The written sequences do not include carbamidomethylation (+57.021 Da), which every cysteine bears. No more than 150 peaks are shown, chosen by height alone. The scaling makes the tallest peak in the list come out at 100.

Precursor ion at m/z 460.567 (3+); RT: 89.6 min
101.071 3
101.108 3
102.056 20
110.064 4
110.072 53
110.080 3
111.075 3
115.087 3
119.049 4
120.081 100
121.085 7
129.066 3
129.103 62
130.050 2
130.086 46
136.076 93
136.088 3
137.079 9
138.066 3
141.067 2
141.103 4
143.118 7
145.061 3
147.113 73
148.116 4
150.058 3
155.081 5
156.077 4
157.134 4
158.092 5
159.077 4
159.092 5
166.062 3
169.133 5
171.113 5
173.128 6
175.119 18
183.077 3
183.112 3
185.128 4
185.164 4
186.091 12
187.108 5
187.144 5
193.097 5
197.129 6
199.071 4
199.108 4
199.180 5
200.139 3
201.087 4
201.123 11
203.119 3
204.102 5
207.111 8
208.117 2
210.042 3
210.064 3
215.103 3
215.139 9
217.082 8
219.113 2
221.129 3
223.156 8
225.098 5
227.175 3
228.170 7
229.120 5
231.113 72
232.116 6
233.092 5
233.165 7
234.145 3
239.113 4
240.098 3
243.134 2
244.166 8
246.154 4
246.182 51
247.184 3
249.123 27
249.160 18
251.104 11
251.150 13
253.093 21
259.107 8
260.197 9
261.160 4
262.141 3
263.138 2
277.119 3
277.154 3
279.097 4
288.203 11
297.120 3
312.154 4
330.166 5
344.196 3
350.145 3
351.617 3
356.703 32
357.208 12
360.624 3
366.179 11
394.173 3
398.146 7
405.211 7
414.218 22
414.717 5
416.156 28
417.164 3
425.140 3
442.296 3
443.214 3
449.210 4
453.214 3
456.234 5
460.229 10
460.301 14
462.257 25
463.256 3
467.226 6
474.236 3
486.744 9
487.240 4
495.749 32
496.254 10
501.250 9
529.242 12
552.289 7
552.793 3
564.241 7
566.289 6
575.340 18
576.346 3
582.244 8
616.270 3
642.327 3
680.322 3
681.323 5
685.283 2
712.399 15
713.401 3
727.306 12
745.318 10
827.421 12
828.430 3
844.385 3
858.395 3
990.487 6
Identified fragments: [(101.108, "immonium K"), (102.056, "a1"), (110.072, "immonium H"), (111.075, "immonium H isotope"), (120.081, "immonium F"), (121.085, "immonium F isotope"), (129.103, "y1-H2O"), (130.086, "y1-NH3"), (136.076, "immonium Y"), (137.079, "immonium Y isotope"), (147.113, "y1"), (148.116, "y1 isotope"), (173.128, "internal-IS-CO"), (183.112, "internal-IS-H2O"), (199.071, "internal-SE-H2O"), (201.123, "internal-IS"), (217.082, "internal-SE"), (223.156, "internal-HI-CO"), (225.098, "internal-DH-CO"), (228.170, "y2-H2O"), (229.120, "internal-EV"), (233.165, "internal-FI-CO"), (246.182, "y2"), (247.184, "y2 isotope"), (249.123, "a2"), (249.160, "internal-IY-CO"), (251.104, "internal-YD-CO"), (251.150, "internal-HI"), (253.093, "internal-DH"), (259.107, "b2-H2O"), (261.160, "internal-FI"), (277.119, "b2"), (277.154, "internal-IY"), (279.097, "internal-YD"), (312.154, "internal-ISE-H2O"), (330.166, "internal-ISE"), (356.703, "y6²⁺"), (357.208, "y6²⁺ isotope"), (366.179, "internal-DHI"), (394.173, "b6-H2O²⁺"), (405.211, "y7-H2O²⁺"), (414.218, "y7²⁺"), (414.717, "y7²⁺ isotope"), (416.156, "internal-YDH"), (417.164, "internal-YDH isotope"), (462.257, "y4"), (463.256, "y4 isotope"), (467.226, "internal-HISE"), (486.744, "y8-H2O²⁺"), (495.749, "y8²⁺"), (496.254, "y8²⁺ isotope"), (529.242, "internal-IYDH"), (552.289, "y9²⁺"), (552.793, "y9²⁺ isotope"), (575.340, "y5"), (576.346, "y5 isotope"), (712.399, "y6"), (713.401, "y6 isotope"), (827.421, "y7"), (828.430, "y7 isotope"), (990.487, "y8")]
Rank 1: EFIYDHISEVK, probability 0.99
Elemental formula: C64H94N14O20
Backbone bonds with an ion: 8 of 10
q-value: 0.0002
Measured neutral mass: 1378.679 Da

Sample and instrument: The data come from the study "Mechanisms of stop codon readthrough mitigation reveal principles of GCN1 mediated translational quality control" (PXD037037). Species listed for the study: Caenorhabditis elegans and Homo sapiens. Proteolysis was carried out with trypsin. These are HCD spectra acquired on Q Exactive HF.